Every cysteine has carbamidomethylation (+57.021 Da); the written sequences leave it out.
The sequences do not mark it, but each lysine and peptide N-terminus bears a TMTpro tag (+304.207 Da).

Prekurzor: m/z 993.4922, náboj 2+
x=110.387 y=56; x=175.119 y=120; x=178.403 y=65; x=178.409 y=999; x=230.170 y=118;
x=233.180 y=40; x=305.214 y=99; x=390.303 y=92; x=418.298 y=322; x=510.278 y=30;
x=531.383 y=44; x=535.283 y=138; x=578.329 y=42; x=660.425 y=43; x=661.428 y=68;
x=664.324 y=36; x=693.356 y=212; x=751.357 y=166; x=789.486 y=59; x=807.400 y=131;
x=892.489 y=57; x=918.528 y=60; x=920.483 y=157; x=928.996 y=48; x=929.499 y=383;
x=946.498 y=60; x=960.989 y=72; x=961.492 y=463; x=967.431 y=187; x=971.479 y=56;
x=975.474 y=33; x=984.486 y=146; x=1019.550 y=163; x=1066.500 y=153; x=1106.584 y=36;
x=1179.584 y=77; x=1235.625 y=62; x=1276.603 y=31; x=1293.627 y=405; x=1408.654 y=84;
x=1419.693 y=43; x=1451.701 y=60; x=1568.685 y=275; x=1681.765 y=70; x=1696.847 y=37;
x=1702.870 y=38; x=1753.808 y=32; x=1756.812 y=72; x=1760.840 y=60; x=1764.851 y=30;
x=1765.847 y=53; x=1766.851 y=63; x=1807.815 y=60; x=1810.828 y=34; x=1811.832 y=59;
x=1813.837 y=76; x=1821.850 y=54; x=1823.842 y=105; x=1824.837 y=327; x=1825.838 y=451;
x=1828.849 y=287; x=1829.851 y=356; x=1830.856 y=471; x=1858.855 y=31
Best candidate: LCDNIVSESESTTAR
Est. probability: 0.99
Other contenders: none in contention
Theoretical neutral mass: 1984.9696 Da
Error: +0.1 ppm
Bond coverage: 11 of 14
From protein: A-kinase anchor protein 13 (AKAP13, Q12802)
Protein positions: 682-696
Observed mass: 1984.970 Da
Order not fixed by the main ion series: S11-A14
Peaks accounted for: 175.119 -> y1 | 535.283 -> y5 | 664.324 -> y6 | 751.357 -> y7 | 967.431 -> y9 | 1066.500 -> y10 | 1179.584 -> y11 | 1293.627 -> y12 | 1408.654 -> y13 | 1568.685 -> y14 | 418.298 -> b1 | 578.329 -> b2 | 693.356 -> b3 | 807.400 -> b4 | 920.483 -> b5 | 1019.550 -> b6 | 1106.584 -> b7 | 1235.625 -> b8 | 1451.701 -> b10 | 1276.603 -> y12-17 | 390.303 -> a1 | 892.489 -> a5 | 984.486 -> precursor-18^2+ | 305.214 -> whole tag

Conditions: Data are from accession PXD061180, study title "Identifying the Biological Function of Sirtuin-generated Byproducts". Species of origin: Homo sapiens. Recorded for this sample: strain: HCT116; material: cell lysate; extract: soluble fraction after 48-58 °C heat gradient; multiplexed treatments: water control, O-acetyl-ADP-ribose, ADP-ribose, nicotinamide, NAD, AMP (1 mM each). Protease used: trypsin. Setup: Orbitrap Fusion Lumos, HCD.